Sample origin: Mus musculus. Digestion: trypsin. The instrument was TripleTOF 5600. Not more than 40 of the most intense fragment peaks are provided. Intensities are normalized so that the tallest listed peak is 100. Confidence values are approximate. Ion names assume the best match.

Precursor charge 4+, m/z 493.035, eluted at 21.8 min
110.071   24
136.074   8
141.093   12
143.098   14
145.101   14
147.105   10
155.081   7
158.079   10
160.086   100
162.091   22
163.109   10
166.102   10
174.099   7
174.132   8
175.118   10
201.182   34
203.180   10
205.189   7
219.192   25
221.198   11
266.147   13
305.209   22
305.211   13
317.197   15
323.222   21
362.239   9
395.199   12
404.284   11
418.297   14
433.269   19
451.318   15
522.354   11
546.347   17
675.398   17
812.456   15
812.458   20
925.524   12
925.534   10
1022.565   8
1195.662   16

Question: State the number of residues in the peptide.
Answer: 13 residues in total.

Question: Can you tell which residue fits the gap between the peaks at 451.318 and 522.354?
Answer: The gap amounts to 71.036; the matching residue is alanine (A) at residue mass 71.037.

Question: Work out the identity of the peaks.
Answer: 451.318: y1 | 522.354: y2 | 433.269: b2 | 546.347: b3 | 675.398: b4 | 812.456: b5 | 925.534: b6 | 317.197: y3-NH3²⁺ | 266.147: int. PPA | 110.071: Imm-H | 305.211: tag ion

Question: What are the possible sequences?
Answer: [iTRAQ8plex]-AGLEHLPPAEQAK[iTRAQ8plex] [very strong, 99%]

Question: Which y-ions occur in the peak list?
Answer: y1 and y2.

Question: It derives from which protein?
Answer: Serine/Arginine-related protein 53 (Rsrc1, Q9DBU6), residues 172 to 184.

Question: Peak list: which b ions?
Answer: b2, b3, b4, b5 and b6.

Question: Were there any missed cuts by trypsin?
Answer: There are none.